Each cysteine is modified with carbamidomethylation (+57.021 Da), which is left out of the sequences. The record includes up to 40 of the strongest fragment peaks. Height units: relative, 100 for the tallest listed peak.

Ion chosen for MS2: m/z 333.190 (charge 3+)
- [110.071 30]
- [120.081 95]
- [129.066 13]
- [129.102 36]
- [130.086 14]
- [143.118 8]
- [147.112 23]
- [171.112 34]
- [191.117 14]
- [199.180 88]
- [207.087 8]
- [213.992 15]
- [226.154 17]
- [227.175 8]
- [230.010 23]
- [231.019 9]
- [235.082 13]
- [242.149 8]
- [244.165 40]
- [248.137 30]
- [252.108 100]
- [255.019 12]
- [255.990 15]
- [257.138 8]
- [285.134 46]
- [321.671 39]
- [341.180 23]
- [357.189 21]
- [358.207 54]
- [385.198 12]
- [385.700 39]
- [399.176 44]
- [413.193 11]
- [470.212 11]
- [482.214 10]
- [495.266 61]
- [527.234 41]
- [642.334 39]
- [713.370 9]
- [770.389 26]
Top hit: LLGAFHNPK as its M+1 isotope
Confidence in the match: probable, 90%
Elemental formula: C47H73N13O11 | Backbone bonds with an ion: 7 of 8
Peaks accounted for:
immonium H: 110.071
immonium F: 120.081
internal GA: 129.066
y1-H2O: 129.102
y1-NH3: 130.086
internal LG-CO: 143.118
y1: 147.112
internal LG: 171.112
a2: 199.180
y2-H2O: 226.154
b2: 227.175
internal LGA: 242.149
y2: 244.165
y4(2+): 248.137
internal HN: 252.108
internal FH-CO: 257.138
internal FH: 285.134
y5(2+): 321.671
y3-NH3: 341.180
y6(2+): 357.189
y3: 358.207
y7(2+): 385.700
internal FHN: 399.176
internal GAFH: 413.193
internal AFHN: 470.212
y4: 495.266
y5: 642.334
y6: 713.370
y7: 770.389

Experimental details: The sample was taken from Homo sapiens. Digestion enzyme: trypsin. Precursor fragmentation: HCD.